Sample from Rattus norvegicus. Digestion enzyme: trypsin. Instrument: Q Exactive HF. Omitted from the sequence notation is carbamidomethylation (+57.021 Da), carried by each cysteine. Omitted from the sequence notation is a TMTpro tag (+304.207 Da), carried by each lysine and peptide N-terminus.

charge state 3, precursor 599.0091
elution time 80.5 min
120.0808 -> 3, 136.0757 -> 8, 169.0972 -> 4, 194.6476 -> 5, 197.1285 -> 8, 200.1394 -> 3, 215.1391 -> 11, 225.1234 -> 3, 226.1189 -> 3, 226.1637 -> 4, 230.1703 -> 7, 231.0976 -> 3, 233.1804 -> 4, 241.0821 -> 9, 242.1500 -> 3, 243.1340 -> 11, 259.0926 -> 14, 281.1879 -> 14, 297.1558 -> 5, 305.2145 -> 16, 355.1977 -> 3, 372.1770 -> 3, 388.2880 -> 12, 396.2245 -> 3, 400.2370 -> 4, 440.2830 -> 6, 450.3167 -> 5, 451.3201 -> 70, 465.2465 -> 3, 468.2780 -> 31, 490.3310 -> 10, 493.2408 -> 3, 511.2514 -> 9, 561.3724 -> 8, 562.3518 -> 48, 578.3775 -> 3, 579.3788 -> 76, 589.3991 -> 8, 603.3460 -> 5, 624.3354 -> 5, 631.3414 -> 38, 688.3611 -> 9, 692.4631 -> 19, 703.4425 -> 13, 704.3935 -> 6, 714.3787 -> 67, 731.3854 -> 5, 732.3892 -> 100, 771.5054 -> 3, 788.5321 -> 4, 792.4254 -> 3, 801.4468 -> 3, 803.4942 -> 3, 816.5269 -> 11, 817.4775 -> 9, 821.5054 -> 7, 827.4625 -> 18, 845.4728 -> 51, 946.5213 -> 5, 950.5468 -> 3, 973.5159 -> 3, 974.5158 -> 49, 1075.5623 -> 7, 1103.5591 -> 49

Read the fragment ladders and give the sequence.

The precursor's neutral mass is 1794.005 Da, given m/z 599.0091 and charge 3+.

y ladder, read from the C-terminal end, beginning with water plus a proton (19.018):
y1 451.3201: +432.3023 = K(+304.21)
y2 579.3788: +128.0587 = Q
y3 692.4631: +113.0843 = L/I
y4 821.5054: +129.0423 = E
y5 950.5468: +129.0414 = E
Interval from the last y ion to the full peptide (MH+): 844.47 = a stretch of undetermined residues

We read the b series from the N-terminus, starting from a proton (1.007):
b1 468.2780: +467.2707 = Y with the terminal +304.21
b2 631.3414: +163.0634 = Y
b3 732.3892: +101.0478 = T
b4 845.4728: +113.0836 = L/I
b5 974.5158: +129.0430 = E
b6 1103.5591: +129.0433 = E
The whole peptide (MH+ - H2O) lies 673.44 above the last b ion, matching a stretch of undetermined residues

YYTLEEIQK, calculated mass 1794.006 Da, is the peptide that was matched. Note that the steps do not separate L from I.

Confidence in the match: 0.99
Ions assigned: 136.0757 = Imm-Y, 197.1285 = int(TL-H2O), 215.1391 = int(TL), 225.1234 = int(LE-H2O), 226.1637 = y1++, 231.0976 = int(EE-CO), 241.0821 = int(EE-H2O), 242.1500 = int(IQ), 243.1340 = int(LE), 259.0926 = int(EE), 305.2145 = tag ion, 372.1770 = int(LEE), 440.2830 = a1+, 451.3201 = y1+, 468.2780 = b1+, 561.3724 = y2-H2O+, 562.3518 = y2-NH3+, 579.3788 = y2+, 603.3460 = a2+, 631.3414 = b2+, 692.4631 = y3+, 704.3935 = a3+, 714.3787 = b3-H2O+, 732.3892 = b3+, 803.4942 = y4-H2O+, 817.4775 = a4+, 821.5054 = y4+, 827.4625 = b4-H2O+, 845.4728 = b4+, 946.5213 = a5+, 950.5468 = y5+, 974.5158 = b5+, 1075.5623 = a6+, 1103.5591 = b6+